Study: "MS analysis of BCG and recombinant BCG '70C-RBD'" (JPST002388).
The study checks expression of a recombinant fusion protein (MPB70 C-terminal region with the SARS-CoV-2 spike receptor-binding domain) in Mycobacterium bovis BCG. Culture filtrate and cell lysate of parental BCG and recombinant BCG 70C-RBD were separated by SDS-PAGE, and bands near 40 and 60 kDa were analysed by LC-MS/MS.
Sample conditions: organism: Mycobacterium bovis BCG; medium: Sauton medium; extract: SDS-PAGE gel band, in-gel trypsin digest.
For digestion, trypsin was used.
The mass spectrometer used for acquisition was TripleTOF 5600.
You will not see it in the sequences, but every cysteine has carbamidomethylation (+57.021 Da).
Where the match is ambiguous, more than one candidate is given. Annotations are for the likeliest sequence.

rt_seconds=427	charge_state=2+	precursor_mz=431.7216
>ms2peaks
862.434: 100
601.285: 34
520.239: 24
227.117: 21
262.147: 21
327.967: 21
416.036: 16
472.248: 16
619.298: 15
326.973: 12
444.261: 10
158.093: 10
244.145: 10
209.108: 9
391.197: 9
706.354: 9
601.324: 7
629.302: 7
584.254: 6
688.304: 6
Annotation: y2 +SR = 262.147 | y3 +E = 391.197 | y4 +E = 520.239 | y5 +V = 619.298 | b2 +SR = 244.145 | b4 +VE = 472.248 | b5 +E = 601.285 | y1-NH3 = 158.093 | b2-NH3 = 227.117 | b5-NH3 = 584.254 | p = 862.434
Leading candidate: SRVEESR
Chance of being right: 0.99
Mods: none
Elemental formula: C33H59N13O14
Monoisotopic mass: 861.4304 Da
Error: -2.1 ppm
Bond coverage: 4 of 6
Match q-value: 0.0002
Precursor neutral mass: 861.429 Da
Order not fixed by the main ion series: S1-R2, S6-R7